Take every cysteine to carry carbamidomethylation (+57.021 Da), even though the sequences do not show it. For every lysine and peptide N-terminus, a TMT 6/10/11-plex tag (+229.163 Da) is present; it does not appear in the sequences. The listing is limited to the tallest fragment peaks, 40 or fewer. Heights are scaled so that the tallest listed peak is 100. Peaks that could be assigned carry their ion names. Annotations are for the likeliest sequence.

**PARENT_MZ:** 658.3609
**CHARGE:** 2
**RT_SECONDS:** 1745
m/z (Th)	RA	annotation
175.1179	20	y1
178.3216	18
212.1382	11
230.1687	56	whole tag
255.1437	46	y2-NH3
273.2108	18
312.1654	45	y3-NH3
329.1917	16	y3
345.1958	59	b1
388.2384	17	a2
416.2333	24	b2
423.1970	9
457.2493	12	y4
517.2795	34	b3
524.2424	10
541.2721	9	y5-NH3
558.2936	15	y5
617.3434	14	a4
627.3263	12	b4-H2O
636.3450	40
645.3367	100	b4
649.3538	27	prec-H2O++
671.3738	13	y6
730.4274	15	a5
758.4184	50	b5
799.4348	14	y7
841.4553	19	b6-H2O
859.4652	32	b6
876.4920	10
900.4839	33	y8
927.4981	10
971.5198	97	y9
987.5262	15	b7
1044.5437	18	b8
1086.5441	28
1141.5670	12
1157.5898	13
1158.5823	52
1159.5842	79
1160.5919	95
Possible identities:
1. DATQITQGPR, firm, 99%
Mods: only the fixed ones
Formula: C52[13C]4H95N16[15N]O19
Matched intensity: 67%
Taxon: Homo sapiens

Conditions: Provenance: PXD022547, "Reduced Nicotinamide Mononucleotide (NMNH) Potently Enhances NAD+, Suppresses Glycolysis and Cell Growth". Sample species: Homo sapiens. The sample: material: cultured cells. Enzyme used for proteolysis: trypsin. The mass spectrometer used was Orbitrap Fusion Lumos, with HCD as the fragmentation method.